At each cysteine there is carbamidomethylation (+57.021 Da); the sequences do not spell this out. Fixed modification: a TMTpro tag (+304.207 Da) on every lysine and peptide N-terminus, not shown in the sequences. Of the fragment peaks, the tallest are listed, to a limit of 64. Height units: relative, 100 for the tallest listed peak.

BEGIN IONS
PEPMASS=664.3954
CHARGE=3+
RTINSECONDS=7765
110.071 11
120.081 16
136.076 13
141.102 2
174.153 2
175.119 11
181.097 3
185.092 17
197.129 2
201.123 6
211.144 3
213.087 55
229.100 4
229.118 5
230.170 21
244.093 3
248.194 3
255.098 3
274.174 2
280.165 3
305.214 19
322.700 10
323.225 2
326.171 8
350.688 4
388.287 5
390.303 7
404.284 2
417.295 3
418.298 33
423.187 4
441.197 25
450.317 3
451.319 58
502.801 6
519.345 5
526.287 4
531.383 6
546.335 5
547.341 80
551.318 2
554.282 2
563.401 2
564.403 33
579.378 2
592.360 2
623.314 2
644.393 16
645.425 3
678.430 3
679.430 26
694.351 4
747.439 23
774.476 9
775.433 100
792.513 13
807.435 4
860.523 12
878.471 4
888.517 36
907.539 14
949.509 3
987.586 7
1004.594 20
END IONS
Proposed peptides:
1) LEPMIVPDLDLK (prob. 0.99)
Modified residues: only the fixed ones | Precursor mass error: -1.3 ppm | Share of listed intensity explained: 77% | Cleavages seen: 11 of 11 | Source protein: SEC23-interacting protein (SEC23IP, Q9Y6Y8) | Taxon: Homo sapiens
Ion assignments: 185.092 internal PD-CO, 197.129 internal VP, 201.123 internal DL-CO, 213.087 internal PD, 229.100 internal PM, 229.118 internal DL, 305.214 whole tag, 326.171 internal PDL, 390.303 a1, 418.298 b1, 441.197 internal PDLD, 451.319 y1, 502.801 y6++, 519.345 a2, 547.341 b2, 554.282 internal PDLDL, 564.403 y2, 644.393 b3, 679.430 y3, 747.439 a4, 775.433 b4, 792.513 y4, 860.523 a5, 888.517 b5, 907.539 y5, 987.586 b6, 1004.594 y6
Likely also present: IINEPTAAAIAYGLDR (3+), giving 175.119 y1, 531.383 b2, 623.314 y5, 645.425 b3, 694.351 y6, 807.435 y7, 878.471 y8, 949.509 y9

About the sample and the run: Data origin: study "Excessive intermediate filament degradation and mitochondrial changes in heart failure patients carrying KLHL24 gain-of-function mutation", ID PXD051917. The sample under study is from Homo sapiens. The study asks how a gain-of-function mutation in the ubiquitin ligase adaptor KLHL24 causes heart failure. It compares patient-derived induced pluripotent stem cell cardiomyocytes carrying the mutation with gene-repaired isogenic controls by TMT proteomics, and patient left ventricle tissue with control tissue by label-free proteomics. Digestion of the proteins employed trypsin. Spectra were acquired by HCD fragmentation; the instrument was Orbitrap Exploris 480.